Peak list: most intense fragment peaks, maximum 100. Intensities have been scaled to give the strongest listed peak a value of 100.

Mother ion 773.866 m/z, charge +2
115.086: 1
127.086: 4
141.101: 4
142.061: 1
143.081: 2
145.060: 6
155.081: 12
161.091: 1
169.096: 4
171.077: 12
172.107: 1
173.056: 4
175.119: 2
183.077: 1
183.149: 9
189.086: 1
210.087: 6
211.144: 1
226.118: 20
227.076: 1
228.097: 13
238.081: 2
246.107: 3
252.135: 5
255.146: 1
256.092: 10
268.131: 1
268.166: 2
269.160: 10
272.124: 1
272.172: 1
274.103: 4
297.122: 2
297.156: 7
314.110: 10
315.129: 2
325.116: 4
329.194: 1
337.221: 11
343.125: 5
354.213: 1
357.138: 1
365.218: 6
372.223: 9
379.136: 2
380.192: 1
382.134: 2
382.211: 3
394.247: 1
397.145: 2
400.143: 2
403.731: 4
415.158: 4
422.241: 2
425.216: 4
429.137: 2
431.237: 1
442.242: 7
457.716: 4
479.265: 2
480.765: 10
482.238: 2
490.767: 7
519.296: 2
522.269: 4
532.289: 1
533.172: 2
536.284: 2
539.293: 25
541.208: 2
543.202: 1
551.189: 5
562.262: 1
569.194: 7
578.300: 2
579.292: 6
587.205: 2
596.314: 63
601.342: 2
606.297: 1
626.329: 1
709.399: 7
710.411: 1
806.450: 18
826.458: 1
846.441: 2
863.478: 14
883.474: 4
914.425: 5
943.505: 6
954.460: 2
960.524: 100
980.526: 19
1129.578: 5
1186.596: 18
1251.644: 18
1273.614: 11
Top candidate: DGTSGH[+15.9949]P[+15.9949]GPIGPP[+15.9949]GPR
Probability correct: 75%
Not ruled out: something else (25%)
Neutral mass: 1545.717 Da
Peak assignments:
596.31: y6
539.29: y5
806.45: y8
1186.60: y12
863.48: y9
1273.61: y13
256.09: b3-H2O
442.24: y4
709.40: y7
365.22: internal-PIGP
579.29: y6-NH3
145.06: a2
1129.58: y11
343.13: b4-H2O
173.06: b2
522.27: y5-NH3
274.10: b3
403.73: y8++
425.22: y4-NH3
246.11: a3
400.14: b5-H2O
268.17: internal-GPI
175.12: y1
846.44: y9-NH3
272.17: y2
268.13: internal-P[+15.9949]GP
329.19: y3
255.15: y2-NH3

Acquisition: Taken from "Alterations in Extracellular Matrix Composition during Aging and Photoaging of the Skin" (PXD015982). Source organism: Homo sapiens. The proteins were cleaved with trypsin. Analysis was carried out on LTQ Orbitrap Velos.